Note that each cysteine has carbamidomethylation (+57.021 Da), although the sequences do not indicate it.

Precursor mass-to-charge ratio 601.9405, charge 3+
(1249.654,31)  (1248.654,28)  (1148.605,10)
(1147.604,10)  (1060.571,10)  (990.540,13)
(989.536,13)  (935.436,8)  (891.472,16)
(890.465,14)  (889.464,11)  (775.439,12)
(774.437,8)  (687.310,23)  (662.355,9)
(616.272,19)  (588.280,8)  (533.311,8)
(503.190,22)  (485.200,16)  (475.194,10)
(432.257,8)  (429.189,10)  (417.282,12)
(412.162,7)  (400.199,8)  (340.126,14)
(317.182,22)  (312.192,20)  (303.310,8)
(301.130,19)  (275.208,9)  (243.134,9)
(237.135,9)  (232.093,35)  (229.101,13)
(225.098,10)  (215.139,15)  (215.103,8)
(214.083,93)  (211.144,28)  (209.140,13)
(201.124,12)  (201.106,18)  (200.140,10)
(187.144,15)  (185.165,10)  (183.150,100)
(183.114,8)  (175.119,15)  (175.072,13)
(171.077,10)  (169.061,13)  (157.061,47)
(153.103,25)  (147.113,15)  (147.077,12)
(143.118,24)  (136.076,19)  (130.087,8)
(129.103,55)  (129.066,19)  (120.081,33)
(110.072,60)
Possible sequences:
1. HSDYLAPMIQYHVDD (0.90)
Mods: none; Formula: C80H114N20O26S; Calculated mass: 1802.7934 Da; Matched intensity: 17%; Bonds covered: 6 of 14; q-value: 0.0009; From protein: Ciliary microtubule associated protein 1B (Cimap1b, A0A5F8MPV5); Residues: 240-254; Organism: Mus musculus; Observed mass: 1802.800 Da
Fragment ions:
(1249.654,31)[unknown]  (1248.654,28)[unknown]  (1148.605,10)[unknown]
(1147.604,10)[unknown]  (1060.571,10)[unknown]  (990.540,13)[unknown]
(989.536,13)[unknown]  (935.436,8)[unknown]  (891.472,16)[unknown]
(890.465,14)[unknown]  (889.464,11)[unknown]  (775.439,12)[unknown]
(774.437,8)[unknown]  (687.310,23)[b6]  (662.355,9)[unknown]
(616.272,19)[b5]  (588.280,8)[a5]  (533.311,8)[unknown]
(503.190,22)[b4]  (485.200,16)[y4]  (475.194,10)[a4]
(432.257,8)[unknown]  (429.189,10)[unknown]  (417.282,12)[unknown]
(412.162,7)[unknown]  (400.199,8)[unknown]  (340.126,14)[b3]
(317.182,22)[unknown]  (312.192,20)[unknown]  (303.310,8)[unknown]
(301.130,19)[unknown]  (275.208,9)[unknown]  (243.134,9)[unknown]
(237.135,9)[unknown]  (232.093,35)[unknown]  (229.101,13)[unknown]
(225.098,10)[b2]  (215.139,15)[unknown]  (215.103,8)[unknown]
(214.083,93)[unknown]  (211.144,28)[unknown]  (209.140,13)[unknown]
(201.124,12)[unknown]  (201.106,18)[unknown]  (200.140,10)[unknown]
(187.144,15)[unknown]  (185.165,10)[unknown]  (183.150,100)[unknown]
(183.114,8)[unknown]  (175.119,15)[unknown]  (175.072,13)[unknown]
(171.077,10)[unknown]  (169.061,13)[unknown]  (157.061,47)[unknown]
(153.103,25)[unknown]  (147.113,15)[unknown]  (147.077,12)[unknown]
(143.118,24)[unknown]  (136.076,19)[imm(Y)]  (130.087,8)[unknown]
(129.103,55)[unknown]  (129.066,19)[unknown]  (120.081,33)[unknown]
(110.072,60)[imm(H)]

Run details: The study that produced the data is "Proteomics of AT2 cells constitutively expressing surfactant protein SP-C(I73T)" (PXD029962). The material is from Mus musculus. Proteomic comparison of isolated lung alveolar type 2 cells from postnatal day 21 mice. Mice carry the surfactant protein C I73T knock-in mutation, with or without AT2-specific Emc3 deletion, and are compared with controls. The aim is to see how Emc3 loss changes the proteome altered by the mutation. The protease used was trypsin. Precursors were fragmented using HCD; instrument: Q Exactive HF.